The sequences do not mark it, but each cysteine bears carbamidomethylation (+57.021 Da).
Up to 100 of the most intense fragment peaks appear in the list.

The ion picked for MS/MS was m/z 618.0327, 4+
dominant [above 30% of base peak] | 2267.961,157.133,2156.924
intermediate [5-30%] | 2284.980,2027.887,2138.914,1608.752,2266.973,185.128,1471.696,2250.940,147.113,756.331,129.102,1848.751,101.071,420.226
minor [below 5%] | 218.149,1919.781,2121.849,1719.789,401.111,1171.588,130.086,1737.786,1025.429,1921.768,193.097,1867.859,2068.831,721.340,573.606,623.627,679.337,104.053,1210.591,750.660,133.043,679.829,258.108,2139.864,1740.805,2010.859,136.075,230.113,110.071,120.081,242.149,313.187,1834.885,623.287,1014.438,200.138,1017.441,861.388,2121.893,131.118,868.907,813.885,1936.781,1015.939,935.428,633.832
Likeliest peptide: ALQECMQHNFSVFREGDAMAK [99%]
PTMs: only the fixed ones
Molecular formula: C104H161N31O33S3
Precursor error: -0.7 ppm
Share of listed intensity explained: 81%
Bond coverage: 12 of 20
Protein match: Succinate dehydrogenase flavoprotein subunit (sdhA, P0AC43)
Position in protein: 462-482
Organism: Escherichia coli
Ions assigned:
| m/z | ion |
|---|---|
| 2267.961 | y19-NH3 |
| 157.133 | a2 |
| 2156.924 | y18 |
| 2284.980 | y19 |
| 2027.887 | y17 |
| 2138.914 | y18-H2O |
| 1608.752 | y14 |
| 2266.973 | y19-H2O |
| 185.128 | b2 |
| 1471.696 | y13 |
| 147.113 | y1 |
| 129.102 | y1-H2O |
| 101.071 | imm. Q |
| 420.226 | y4 |
| 218.149 | y2 |
| 1719.789 | y15-NH3 |
| 130.086 | y1-NH3 |
| 1867.859 | y16 |
| 623.627 | y16 3+ iso1 |
| 679.337 | y12 2+ |
| 104.053 | imm. M |
| 1210.591 | y11 |
| 133.043 | imm. C(cam) |
| 258.108 | internal QE |
| 2010.859 | y17-NH3 |
| 230.113 | internal QE-CO |
| 110.071 | imm. H |
| 120.081 | imm. F |
| 242.149 | internal LQ |
| 313.187 | b3 |
| 623.287 | y16 3+ |
| 1014.438 | y17 2+ |
| 200.138 | y2-H2O |
| 868.907 | y15 2+ |

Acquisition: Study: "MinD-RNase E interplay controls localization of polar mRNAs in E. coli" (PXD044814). The sample is from Escherichia coli. Recorded for this sample: strain: chi1488 (minicell-producing); material: minicells (cell poles); extract: anti-GFP pull-down of MS2-GFP-bound RNA, on-bead tryptic digest. The proteins underwent trypsin digestion. Which instrument? Q Exactive Plus. The software merged each recognised isotope cluster into one peak at charge 1.